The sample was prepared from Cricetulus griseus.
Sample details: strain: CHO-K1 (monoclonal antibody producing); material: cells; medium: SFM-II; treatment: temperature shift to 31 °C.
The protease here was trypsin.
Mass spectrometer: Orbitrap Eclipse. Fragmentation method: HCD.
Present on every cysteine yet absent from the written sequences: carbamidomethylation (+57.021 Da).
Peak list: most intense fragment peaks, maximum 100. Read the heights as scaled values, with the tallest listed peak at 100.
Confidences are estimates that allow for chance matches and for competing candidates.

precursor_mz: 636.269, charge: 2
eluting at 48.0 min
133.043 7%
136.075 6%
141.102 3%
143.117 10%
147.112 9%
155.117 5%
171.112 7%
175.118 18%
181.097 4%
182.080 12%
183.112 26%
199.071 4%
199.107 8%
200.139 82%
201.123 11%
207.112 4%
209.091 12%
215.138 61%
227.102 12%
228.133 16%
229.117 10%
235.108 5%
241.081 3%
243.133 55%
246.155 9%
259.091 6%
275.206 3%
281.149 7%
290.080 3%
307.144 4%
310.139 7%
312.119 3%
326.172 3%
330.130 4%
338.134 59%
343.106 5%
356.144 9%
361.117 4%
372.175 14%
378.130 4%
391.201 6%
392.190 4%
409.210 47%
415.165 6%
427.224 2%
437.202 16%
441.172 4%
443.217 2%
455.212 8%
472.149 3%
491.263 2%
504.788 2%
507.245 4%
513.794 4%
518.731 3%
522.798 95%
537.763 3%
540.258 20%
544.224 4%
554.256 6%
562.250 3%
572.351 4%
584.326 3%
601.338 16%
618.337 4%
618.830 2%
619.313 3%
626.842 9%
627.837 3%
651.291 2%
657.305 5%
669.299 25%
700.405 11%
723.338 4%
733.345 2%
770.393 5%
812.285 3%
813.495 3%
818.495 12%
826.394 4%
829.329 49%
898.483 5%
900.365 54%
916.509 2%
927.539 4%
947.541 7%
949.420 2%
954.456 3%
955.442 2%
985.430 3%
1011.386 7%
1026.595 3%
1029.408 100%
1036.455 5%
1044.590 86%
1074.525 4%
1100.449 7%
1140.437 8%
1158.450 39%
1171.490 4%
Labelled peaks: 133.043 immonium C(cam) | 136.075 immonium Y | 175.118 y(1) | 215.138 a(2) | 243.133 b(2) | 246.155 y(2) | 312.119 internal-EEA-H2O | 330.130 internal-EEA | 343.106 internal-EAC-H2O | 361.117 internal-EAC | 372.175 b(3) | 392.190 y(3)-NH3 | 415.165 y(6)++ | 540.258 y(4) | 651.291 y(5)-H2O | 669.299 y(5) | 829.329 y(6) | 900.365 y(7) | 1029.408 y(8) | 1140.437 y(9)-H2O | 1158.450 y(9)
Peptide: IEEACEMYAR
Reliability: high, 99%
Chemical formula: C52H82N14O19S2 | Calculated mass: 1270.5322 Da | Neutral mass: 1270.523 Da
Looks chimeric with: QSQNLVGQIQR/2 at m/z 635.84, with 601.338 y(5) | 700.405 y(6) | 813.495 y(7) | 927.539 y(8)